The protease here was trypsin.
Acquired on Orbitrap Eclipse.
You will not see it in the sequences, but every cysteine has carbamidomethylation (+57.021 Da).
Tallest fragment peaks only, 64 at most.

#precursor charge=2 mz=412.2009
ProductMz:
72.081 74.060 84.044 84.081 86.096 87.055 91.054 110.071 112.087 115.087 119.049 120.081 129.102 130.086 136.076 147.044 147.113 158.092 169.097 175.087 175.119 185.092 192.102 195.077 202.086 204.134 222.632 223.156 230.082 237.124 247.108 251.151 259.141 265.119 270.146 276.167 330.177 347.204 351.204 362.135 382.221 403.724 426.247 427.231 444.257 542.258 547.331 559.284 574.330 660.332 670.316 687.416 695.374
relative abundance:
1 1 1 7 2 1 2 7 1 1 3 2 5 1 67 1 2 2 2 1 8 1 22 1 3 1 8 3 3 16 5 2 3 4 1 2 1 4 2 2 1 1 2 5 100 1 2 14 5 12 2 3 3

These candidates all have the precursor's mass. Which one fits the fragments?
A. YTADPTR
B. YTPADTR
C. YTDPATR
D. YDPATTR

It's C: YTDPATR. Match counts for b and y ions: 5 for A, 5 for B, 8 for C and 3 for D.

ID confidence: 0.99
Ion assignments:
- 444.26: y4
- 136.08: imm. Y
- 237.12: a2
- 559.28: y5
- 660.33: y6
- 175.12: y1
- 222.63: y4++
- 427.23: y4-NH3
- 247.11: b2-H2O
- 265.12: b2
- 347.20: y3
- 259.14: y2-NH3
- 362.14: b3-H2O
- 426.25: y4-H2O
- 276.17: y2
- 169.10: int PA
- 158.09: y1-NH3
- 112.09: imm. R-NH3
- 74.06: imm. T
- 270.15: int PAT
- 330.18: y3-NH3
- 542.26: y5-NH3